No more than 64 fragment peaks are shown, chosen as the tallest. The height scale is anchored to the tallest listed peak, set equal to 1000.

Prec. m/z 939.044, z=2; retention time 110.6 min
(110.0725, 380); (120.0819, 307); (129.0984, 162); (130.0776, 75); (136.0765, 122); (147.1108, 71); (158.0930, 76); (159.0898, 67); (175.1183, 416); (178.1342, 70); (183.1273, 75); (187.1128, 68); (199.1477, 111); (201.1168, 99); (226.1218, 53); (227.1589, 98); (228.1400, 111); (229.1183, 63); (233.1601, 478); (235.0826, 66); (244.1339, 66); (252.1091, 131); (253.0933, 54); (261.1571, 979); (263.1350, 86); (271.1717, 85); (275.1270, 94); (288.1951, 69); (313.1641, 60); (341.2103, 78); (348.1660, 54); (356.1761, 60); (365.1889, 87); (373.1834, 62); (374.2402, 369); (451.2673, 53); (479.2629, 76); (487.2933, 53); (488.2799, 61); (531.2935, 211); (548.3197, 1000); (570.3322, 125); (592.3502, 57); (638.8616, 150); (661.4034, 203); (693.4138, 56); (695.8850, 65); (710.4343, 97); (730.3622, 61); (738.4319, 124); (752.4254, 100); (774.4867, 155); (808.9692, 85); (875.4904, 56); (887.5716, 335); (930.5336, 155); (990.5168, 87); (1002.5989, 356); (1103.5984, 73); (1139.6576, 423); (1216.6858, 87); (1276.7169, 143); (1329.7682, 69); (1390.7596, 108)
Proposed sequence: LFILNHHDLLIPYLR
Certainty: confident
Formula: C91H141N23O20
Theoretical neutral mass: 1876.0723 Da
Bonds covered: 12 of 14
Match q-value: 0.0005
Order not shown by the fragments: L1-F2, Y13-L14
Peak identities: 548.3197: y4 | 261.1571: b2 | 1139.6576: y9 | 175.1183: y1 | 110.0725: imm. H | 374.2402: b3 | 1002.5989: y8 | 887.5716: y7 | 120.0819: imm. F | 531.2935: y4-NH3 | 661.4034: y5 | 930.5336: prec-NH3^2+ | 774.4867: y6 | 638.8616: y10^2+ | 1276.7169: y10 | 252.1091: internal NH | 570.3322: y9^2+ | 738.4319: b6 | 136.0765: imm. Y | 1390.7596: y11 | 752.4254: y12^2+ | 710.4343: a6 | 275.1270: internal HH | 990.5168: b8 | 1216.6858: b10 | 808.9692: y13^2+ | 479.2629: internal HDLL | 158.0930: y1-NH3 | 1103.5984: b9 | 1329.7682: b11 | 695.8850: y11^2+ | 229.1183: internal DL | 875.4904: b7 | 253.0933: internal HD | 451.2673: y3 | 487.2933: internal LIPY

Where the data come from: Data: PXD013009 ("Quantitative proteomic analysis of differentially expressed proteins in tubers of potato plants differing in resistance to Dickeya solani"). The specimen is from Solanum tuberosum. Sample details: material: tuber tissue. The protein sample was treated with trypsin for digestion. Acquisition was done on Q Exactive.